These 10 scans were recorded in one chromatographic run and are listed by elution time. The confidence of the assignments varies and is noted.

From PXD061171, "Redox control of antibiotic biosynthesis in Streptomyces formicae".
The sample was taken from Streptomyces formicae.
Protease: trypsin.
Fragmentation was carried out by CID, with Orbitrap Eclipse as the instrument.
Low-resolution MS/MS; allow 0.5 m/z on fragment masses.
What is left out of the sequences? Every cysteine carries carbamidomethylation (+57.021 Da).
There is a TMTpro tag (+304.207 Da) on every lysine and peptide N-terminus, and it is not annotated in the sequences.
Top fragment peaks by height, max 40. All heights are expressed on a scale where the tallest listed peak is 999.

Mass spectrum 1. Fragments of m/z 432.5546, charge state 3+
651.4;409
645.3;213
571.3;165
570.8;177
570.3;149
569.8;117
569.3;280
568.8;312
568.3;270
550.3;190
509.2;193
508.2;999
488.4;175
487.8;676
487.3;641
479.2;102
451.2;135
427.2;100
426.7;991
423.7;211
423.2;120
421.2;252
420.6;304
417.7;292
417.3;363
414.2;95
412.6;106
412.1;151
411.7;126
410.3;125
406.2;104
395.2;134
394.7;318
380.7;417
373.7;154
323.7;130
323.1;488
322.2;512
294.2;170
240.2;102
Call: MNTHGEFR
Confidence in the match: 99%
Intensity explained: 45%
Bonds covered: 5 of 7
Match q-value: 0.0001
Species: Streptomyces formicae
Measured neutral mass: 1294.642 Da
Residues the ladder does not order: M1-N2, F7-R8
Identified fragments: [(322.2, "y2"), (451.2, "y3"), (508.2, "y4"), (645.3, "y5"), (373.7, "y6^2+"), (550.3, "b2"), (651.4, "b3"), (394.7, "b4^2+"), (423.2, "b5^2+"), (487.8, "b6^2+"), (426.7, "prec-H2O^3+"), (509.2, "y4 M+1")]

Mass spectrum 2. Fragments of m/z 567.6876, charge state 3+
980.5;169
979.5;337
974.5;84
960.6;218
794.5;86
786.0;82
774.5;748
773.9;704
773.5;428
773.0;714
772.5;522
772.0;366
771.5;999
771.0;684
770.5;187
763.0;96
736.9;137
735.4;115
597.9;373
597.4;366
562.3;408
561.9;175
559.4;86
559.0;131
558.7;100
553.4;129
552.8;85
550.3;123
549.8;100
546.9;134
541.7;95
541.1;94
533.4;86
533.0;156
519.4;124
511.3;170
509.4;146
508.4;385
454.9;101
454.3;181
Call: KGINGDGK
Confidence in the match: 90%
Intensity explained: 14%
Bonds covered: 2 of 7
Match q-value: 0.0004
Species: Streptomyces formicae
Measured neutral mass: 1700.041 Da
Residues the ladder does not order: K1-N4, G5-D6, G7-K8
Identified fragments: [(508.4, "y2"), (511.3, "b4^2+"), (597.4, "b6^2+"), (454.3, "y6^2+ or b3^2+"), (794.5, "y5 or b2"), (561.9, "prec-H2O^3+"), (509.4, "y2 M+1")]

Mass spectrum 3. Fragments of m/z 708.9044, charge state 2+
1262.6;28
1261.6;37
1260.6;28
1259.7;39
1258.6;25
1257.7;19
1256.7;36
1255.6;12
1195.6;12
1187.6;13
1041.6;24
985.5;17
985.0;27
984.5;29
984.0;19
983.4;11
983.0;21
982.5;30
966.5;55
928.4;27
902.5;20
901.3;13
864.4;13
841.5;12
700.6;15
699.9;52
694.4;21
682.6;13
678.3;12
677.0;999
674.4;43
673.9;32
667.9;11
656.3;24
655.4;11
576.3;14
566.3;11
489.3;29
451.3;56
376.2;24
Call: ALSM(+15.99)GADK
Confidence in the match: 99%
Intensity explained: 15%
Bonds covered: 5 of 7
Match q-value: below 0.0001
Species: Streptomyces formicae
Measured neutral mass: 1415.794 Da
Residues the ladder does not order: S3-M4, G5-A6
Identified fragments: [(451.3, "y1"), (566.3, "y2"), (694.4, "y4"), (928.4, "y6"), (1041.6, "y7"), (376.2, "b1"), (489.3, "b2"), (966.5, "b7"), (699.9, "prec-H2O^2+")]

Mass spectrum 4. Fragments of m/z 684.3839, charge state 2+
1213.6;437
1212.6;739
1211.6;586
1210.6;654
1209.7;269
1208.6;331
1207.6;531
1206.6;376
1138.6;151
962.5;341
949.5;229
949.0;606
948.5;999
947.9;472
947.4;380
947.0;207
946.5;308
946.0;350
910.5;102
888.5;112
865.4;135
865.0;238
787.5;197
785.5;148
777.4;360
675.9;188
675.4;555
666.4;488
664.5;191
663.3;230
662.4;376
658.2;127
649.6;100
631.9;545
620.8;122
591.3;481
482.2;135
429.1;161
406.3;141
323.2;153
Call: TGQPVTGTFR
Confidence in the match: 99%
Intensity explained: 18%
Bonds covered: 4 of 9
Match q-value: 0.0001
Species: Streptomyces formicae
Measured neutral mass: 1366.753 Da
Residues the ladder does not order: G2-Q3, P4-V5, G7-R10
Identified fragments: [(777.4, "y7"), (962.5, "y9"), (482.2, "y9^2+"), (406.3, "b1"), (591.3, "b3"), (787.5, "b5"), (888.5, "b6"), (675.4, "prec-H2O^2+")]

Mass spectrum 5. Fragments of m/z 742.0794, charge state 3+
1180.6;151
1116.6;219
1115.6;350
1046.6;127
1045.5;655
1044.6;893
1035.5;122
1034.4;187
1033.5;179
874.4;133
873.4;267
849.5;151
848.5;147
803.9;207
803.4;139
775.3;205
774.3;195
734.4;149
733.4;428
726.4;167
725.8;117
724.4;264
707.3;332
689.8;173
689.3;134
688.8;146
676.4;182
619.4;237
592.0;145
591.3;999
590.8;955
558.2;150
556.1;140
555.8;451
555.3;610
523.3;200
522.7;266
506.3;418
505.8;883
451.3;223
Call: DGAPEVHVAPVDGGPAK
Confidence in the match: 99%
Intensity explained: 63%
Bonds covered: 10 of 16
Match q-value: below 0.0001
Species: Streptomyces formicae
Measured neutral mass: 2223.216 Da
Residues the ladder does not order: D1-E5, P10-V11, P15-A16
Identified fragments: [(451.3, "y1"), (619.4, "y3"), (676.4, "y4"), (733.4, "y5"), (848.5, "y6"), (1044.6, "y8"), (522.7, "y8^2+"), (1115.6, "y9"), (558.2, "y9^2+"), (725.8, "y12^2+"), (774.3, "b5"), (873.4, "b6"), (505.8, "b7^2+"), (555.3, "b8^2+"), (1180.6, "b9"), (590.8, "b9^2+"), (688.8, "b11^2+"), (775.3, "b13^2+"), (803.9, "b14^2+"), (734.4, "y5 M+1"), (1045.5, "y8 M+1"), (1116.6, "y9 M+1")]

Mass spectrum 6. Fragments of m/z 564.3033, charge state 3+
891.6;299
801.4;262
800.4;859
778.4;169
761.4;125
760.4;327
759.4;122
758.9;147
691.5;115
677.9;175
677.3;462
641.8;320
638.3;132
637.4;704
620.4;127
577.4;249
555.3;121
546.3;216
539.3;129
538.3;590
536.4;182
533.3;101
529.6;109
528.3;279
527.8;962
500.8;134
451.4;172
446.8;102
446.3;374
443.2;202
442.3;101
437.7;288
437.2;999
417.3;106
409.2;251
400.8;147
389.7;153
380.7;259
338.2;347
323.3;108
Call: ESVASLYVEAYR
Confidence in the match: 99%
Intensity explained: 74%
Bonds covered: 9 of 11
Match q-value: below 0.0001
Species: Streptomyces formicae
Measured neutral mass: 1689.888 Da
Residues the ladder does not order: E1-V3
Identified fragments: [(338.2, "y2"), (409.2, "y3"), (538.3, "y4"), (637.4, "y5"), (800.4, "y6"), (400.8, "y6^2+"), (500.8, "y8^2+"), (536.4, "y9^2+"), (620.4, "b3"), (691.5, "b4"), (778.4, "b5"), (891.6, "b6"), (446.3, "b6^2+"), (527.8, "b7^2+"), (641.8, "b9^2+"), (677.3, "b10^2+"), (758.9, "b11^2+"), (760.4, "b5-H2O"), (437.2, "b6-H2O^2+"), (539.3, "y4 M+1"), (638.3, "y5 M+1"), (761.4, "b5-H2O M+1"), (801.4, "y6 M+1")]

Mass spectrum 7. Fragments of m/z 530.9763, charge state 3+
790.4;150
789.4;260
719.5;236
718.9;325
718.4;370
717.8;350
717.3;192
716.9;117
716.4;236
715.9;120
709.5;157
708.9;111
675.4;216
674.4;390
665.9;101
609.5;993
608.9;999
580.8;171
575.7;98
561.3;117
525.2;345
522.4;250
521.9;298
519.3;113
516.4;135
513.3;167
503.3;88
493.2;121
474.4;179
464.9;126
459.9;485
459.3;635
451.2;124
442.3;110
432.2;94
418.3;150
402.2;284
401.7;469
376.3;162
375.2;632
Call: LRLDDLADISR
Confidence in the match: 99%
Intensity explained: 43%
Bonds covered: 6 of 10
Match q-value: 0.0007
Species: Streptomyces formicae
Measured neutral mass: 1589.907 Da
Residues the ladder does not order: R2-D4, A7-D8, I9-S10
Identified fragments: [(375.2, "y3"), (561.3, "y5"), (674.4, "y6"), (789.4, "y7"), (418.3, "b1"), (401.7, "b4^2+"), (459.3, "b5^2+"), (608.9, "b8^2+"), (708.9, "b10^2+"), (525.2, "prec-H2O^3+"), (376.3, "y3 M+1"), (675.4, "y6 M+1"), (790.4, "y7 M+1")]

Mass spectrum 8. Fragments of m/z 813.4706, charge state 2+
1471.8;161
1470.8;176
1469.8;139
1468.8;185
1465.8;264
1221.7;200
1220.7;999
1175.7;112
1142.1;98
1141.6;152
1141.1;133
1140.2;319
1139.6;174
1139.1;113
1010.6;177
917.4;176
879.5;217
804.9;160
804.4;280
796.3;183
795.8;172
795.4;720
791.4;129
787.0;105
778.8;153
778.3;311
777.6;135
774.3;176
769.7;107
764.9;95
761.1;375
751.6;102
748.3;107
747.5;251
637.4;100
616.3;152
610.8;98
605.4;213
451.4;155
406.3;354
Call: TPLMAGNWK
Confidence in the match: 99%
Intensity explained: 41%
Bonds covered: 6 of 8
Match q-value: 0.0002
Species: Streptomyces formicae
Measured neutral mass: 1624.927 Da
Residues the ladder does not order: P2-L3, A5-G6
Identified fragments: [(451.4, "y1"), (637.4, "y2"), (751.6, "y3"), (879.5, "y5"), (1010.6, "y6"), (1220.7, "y8"), (610.8, "y8^2+"), (406.3, "b1"), (616.3, "b3"), (747.5, "b4"), (1175.7, "b8"), (791.4, "y4-NH3"), (804.4, "prec-H2O^2+"), (748.3, "b4 M+1"), (1221.7, "y8 M+1")]

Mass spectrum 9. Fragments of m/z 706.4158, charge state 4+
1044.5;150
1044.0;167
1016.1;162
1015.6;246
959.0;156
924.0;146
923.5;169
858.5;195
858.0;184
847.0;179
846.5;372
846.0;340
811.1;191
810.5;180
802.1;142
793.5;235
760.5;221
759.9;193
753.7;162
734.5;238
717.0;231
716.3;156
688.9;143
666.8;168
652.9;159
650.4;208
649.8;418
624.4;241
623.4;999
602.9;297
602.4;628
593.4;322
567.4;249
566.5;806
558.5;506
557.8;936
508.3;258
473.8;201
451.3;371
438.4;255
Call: VVVTDGASVAEVSTLLALGLGDK
Confidence in the match: 90%
Intensity explained: 47%
Bonds covered: 12 of 22
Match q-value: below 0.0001
Species: Streptomyces formicae
Measured neutral mass: 2821.634 Da
Residues the ladder does not order: V1-V3, T4-V9, A10-E11, T14-L16
Identified fragments: [(451.3, "y1"), (566.5, "y2"), (623.4, "y3"), (793.5, "y5"), (652.9, "y10^2+"), (846.5, "y14^2+"), (602.4, "b3"), (666.8, "b11^2+"), (716.3, "b12^2+"), (759.9, "b13^2+"), (923.5, "b16^2+"), (959.0, "b17^2+"), (1044.0, "b19^2+"), (810.5, "b14^2+ or y13^2+"), (1015.6, "b18^2+ or b8-H2O"), (567.4, "y2 M+1"), (624.4, "y3 M+1")]

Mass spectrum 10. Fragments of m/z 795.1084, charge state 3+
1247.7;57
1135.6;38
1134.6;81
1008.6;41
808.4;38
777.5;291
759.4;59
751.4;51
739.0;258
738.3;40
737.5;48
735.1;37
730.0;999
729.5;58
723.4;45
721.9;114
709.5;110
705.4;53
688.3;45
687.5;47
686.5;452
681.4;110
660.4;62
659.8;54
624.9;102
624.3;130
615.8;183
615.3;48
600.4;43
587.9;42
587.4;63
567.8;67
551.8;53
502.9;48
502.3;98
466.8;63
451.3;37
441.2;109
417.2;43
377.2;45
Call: TEVAGAVAVAAMEAAHAVLAAR
Confidence in the match: 60%
Measured neutral mass: 2382.303 Da
Identified fragments: [(600.4, "y6"), (737.5, "y7"), (808.4, "y8"), (1008.6, "y10"), (705.4, "b4"), (502.3, "b8^2+")]